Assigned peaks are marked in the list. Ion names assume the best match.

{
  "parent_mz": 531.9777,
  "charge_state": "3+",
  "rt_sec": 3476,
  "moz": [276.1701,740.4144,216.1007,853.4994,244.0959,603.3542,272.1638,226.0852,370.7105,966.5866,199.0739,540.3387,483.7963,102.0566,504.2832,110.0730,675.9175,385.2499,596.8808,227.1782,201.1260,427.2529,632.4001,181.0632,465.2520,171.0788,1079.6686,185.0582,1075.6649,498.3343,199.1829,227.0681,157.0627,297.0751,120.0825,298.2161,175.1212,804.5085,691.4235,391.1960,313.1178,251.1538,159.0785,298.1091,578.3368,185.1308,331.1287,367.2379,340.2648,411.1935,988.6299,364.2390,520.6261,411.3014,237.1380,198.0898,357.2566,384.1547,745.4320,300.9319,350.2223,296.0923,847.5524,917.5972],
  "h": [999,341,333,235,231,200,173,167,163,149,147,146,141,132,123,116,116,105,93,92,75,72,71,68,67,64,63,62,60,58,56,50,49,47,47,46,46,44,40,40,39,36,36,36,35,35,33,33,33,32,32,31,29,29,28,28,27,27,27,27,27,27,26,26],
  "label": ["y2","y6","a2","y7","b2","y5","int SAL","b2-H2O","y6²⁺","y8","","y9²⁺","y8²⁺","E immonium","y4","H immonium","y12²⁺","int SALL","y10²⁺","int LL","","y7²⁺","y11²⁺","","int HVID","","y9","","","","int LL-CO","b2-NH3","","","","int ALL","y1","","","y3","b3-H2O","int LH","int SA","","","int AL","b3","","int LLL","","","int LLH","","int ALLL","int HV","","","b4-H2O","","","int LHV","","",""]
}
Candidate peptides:
  NESALLLLHVIDTR: very strong
Formula: C70H120N20O22
Precursor mass error: +14.2 ppm
Share of listed intensity explained: 81%
Cleavages seen: 12 of 13
Species: Carnobacterium maltaromaticum
Neutral mass: 1592.911 Da

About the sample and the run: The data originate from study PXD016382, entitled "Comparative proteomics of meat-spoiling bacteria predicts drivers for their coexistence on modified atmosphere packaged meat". The sample: material: bacterial cells; medium: meat simulation medium; time: exponential growth phase. The proteins underwent trypsin digestion. How were the spectra acquired? On Q Exactive HF-X, using HCD.